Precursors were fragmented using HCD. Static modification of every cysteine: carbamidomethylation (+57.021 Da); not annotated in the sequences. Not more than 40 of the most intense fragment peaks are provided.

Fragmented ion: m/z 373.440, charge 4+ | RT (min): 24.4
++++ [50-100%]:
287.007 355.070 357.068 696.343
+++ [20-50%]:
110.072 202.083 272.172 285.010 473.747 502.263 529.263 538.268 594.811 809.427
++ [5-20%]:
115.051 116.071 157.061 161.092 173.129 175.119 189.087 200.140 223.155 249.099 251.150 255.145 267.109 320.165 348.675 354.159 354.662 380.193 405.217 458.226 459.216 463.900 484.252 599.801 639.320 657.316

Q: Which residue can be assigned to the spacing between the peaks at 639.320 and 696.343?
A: The gap comes to 57.023. The residue that fits is glycine (G), residue mass 57.021.

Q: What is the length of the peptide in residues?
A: 13 residues.

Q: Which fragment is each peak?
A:
175.119,y(1) +R
272.172,y(2) +P
502.263,y(4) +ET
639.320,y(5) +H
320.165,y(5)++
696.343,y(6) +G
348.675,y(6)++
809.427,y(7) +L
405.217,y(7)++
473.747,y(8)++ +H
538.268,y(9)++ +E
594.811,y(10)++ +L
463.900,y(12)+++ +SN
189.087,b(2) +TS
255.145,y(2)-NH3
484.252,y(4)-H2O
529.263,y(9)-H2O++
161.092,a(2)
202.083,int SN
223.155,int HL-CO
249.099,int EH-H2O
251.150,int HL
267.109,int EH
380.193,int LEH
110.072,immonium H

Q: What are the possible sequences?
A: TSNLEHLGHETPR
Chance of being right: 0.99

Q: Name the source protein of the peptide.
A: N-acetylglucosamine-1-phosphotransferase subunit gamma (GNPTG, Q9UJJ9), residues 276 to 288.

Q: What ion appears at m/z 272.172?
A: The ion observed at m/z 272.172 is y(2). It represents the last 2 residues (PR), charge 1+.

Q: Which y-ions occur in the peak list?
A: y1, y2, y4, y5, y6, y7, y8, y9, y10 and y12.

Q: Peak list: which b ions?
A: b2.